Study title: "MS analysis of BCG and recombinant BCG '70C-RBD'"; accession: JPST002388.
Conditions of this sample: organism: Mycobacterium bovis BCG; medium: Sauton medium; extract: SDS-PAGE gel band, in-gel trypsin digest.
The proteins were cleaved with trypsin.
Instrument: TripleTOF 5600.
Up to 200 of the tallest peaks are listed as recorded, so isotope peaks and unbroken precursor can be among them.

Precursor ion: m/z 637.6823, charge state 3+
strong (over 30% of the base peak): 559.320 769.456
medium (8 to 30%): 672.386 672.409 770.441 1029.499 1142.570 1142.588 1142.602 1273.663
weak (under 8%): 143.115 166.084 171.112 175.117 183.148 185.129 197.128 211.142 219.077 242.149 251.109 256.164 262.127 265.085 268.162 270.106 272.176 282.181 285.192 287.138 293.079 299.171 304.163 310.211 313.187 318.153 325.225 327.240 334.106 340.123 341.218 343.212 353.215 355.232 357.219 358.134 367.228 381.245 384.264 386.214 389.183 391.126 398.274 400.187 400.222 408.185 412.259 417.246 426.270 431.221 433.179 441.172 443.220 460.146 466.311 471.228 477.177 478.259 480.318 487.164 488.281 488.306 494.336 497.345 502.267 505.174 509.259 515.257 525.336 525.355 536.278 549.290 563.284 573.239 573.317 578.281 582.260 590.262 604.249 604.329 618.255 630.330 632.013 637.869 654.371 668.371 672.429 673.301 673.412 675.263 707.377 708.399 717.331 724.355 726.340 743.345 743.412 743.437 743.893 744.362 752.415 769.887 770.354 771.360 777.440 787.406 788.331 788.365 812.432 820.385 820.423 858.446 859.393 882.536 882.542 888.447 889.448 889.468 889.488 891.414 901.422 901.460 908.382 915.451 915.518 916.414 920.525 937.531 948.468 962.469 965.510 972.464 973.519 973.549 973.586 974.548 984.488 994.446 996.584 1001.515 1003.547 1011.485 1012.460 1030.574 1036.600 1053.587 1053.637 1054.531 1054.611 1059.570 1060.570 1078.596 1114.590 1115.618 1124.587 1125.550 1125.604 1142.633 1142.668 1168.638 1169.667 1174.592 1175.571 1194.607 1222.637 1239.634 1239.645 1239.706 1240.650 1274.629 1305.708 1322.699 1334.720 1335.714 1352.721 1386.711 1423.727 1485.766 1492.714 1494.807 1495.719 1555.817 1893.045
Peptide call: LGAIAVM(ox)ADGNLPIAAIER (very high, 99%)
Calculated monoisotopic mass: 1910.0295 Da | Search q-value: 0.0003 | Precursor neutral mass: 1910.025 Da
Identified fragments: 143.12: a2, 171.11: b2, 175.12: y1, 183.15: LP-CO internal, 185.13: AI internal, 211.14: LP internal, 219.08: M(ox)A internal, 242.15: b3, 256.16: AIA internal, 282.18: PIA internal, 287.14: y2-NH3, 304.16: y2, 313.19: GAIA internal, 318.15: AVM(ox) internal, 327.24: a4, 334.11: M(ox)AD internal, 353.22: PIAA internal, 355.23: b4, 358.13: ADGN internal, 389.18: AVM(ox)A internal, 391.13: M(ox)ADG internal, 398.27: a5, 400.19: DGNL internal, 400.22: y3-NH3, 417.25: y3, 426.27: b5, 433.18: VM(ox)AD internal, 488.28: y4, 497.35: a6, 525.34: b6, 559.32: y5, 632.01: parent-NH3+++, 654.37: b7-H2O, 672.39: b7, 672.41: y6, 673.41: y6 13C, 743.41: b8, 752.42: y7-NH3, 769.46: y7, 769.89: y15-H2O++, 858.45: b9, 882.54: y8, 915.45: b10, 965.51: b11-CH4SO, 996.58: y9, 1001.52: a11, 1011.49: b11-H2O, 1012.46: b11-NH3, 1029.50: b11, 1036.60: y10-NH3, 1053.59: y10, 1078.60: b12-CH4SO, 1114.59: a12, 1124.59: b12-H2O, 1125.55: b12-NH3, 1125.60: b12-H2O 13C, 1142.59: b12, 1168.64: y11, 1222.64: b13-NH3, 1239.65: b13, 1240.65: b13 13C, 1322.70: y13-CH4SO, 1334.72: b14-H2O, 1335.71: b14-NH3, 1352.72: b14, 1386.71: y13, 1423.73: b15, 1485.77: y14, 1494.81: b16